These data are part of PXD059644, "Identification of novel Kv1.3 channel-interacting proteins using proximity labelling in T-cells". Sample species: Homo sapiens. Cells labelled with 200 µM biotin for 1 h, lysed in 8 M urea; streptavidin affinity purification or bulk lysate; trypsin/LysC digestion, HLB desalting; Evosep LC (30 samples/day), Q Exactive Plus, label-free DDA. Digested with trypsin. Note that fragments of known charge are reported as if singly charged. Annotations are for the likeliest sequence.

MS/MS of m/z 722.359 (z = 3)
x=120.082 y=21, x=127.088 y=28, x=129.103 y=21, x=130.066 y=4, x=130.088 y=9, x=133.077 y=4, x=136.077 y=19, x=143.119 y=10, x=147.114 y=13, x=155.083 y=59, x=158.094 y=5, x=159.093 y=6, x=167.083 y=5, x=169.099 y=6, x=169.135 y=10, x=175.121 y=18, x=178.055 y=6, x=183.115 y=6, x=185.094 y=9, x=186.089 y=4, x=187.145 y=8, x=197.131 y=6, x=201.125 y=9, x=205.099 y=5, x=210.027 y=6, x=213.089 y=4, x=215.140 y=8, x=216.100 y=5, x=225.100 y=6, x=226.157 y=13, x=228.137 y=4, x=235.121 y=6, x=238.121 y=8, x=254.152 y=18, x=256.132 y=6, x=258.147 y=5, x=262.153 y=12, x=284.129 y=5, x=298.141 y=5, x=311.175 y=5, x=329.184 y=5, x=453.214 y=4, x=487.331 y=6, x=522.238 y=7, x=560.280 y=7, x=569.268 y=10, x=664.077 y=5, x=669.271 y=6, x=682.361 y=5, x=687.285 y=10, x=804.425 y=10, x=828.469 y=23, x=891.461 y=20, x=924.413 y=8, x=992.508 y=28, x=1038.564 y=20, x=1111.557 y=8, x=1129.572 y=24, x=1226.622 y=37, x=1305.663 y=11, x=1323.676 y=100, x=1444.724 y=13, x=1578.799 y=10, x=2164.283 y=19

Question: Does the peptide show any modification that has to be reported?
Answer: No, none to report.

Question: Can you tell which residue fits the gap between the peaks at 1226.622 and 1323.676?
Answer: The match is proline (P): gap 97.054, residue mass 97.053.

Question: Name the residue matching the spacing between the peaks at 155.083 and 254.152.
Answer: It works out to 99.069, which fits valine (V) (residue mass 99.068).

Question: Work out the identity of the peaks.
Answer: 175.121 [y1]; 262.153 [y2]; 804.425 [y8]; 891.461 [y9]; 992.508 [y10]; 1129.572 [y11]; 1226.622 [y12]; 1323.676 [y13]; 1578.799 [y16]; 155.083 [b2]; 254.152 [b3]; 158.094 [y1-NH3]; 216.100 [y4-NH3++]; 1111.557 [y11-H2O]; 1305.663 [y13-H2O]; 127.088 [a2]; 226.157 [a3]; 167.083 [internal PS-H2O]; 169.099 [internal AP]; 169.135 [internal PV-CO]; 183.115 [internal SL-H2O]; 185.094 [internal PS]; 197.131 [internal PV]; 201.125 [internal SL]; 205.099 [internal FG]; 235.121 [internal PH]; 238.121 [internal PSA-H2O]; 256.132 [internal PSA]; 258.147 [internal SLG]; 284.129 [internal GEP]; 120.082 [imm. F]

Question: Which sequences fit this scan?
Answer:
- GPVFGEPSAPPHTSGVSLGESR | 99%

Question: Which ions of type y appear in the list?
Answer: y1, y2, y8, y9, y10, y11, y12, y13 and y16.

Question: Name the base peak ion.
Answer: It is y13 at m/z 1323.676: the last 13 residues (PPHTSGVSLGESR), charge 1+.

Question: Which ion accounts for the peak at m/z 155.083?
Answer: The ion b2 gives the peak at m/z 155.083; it corresponds to the first 2 residues (GP), charge 1+.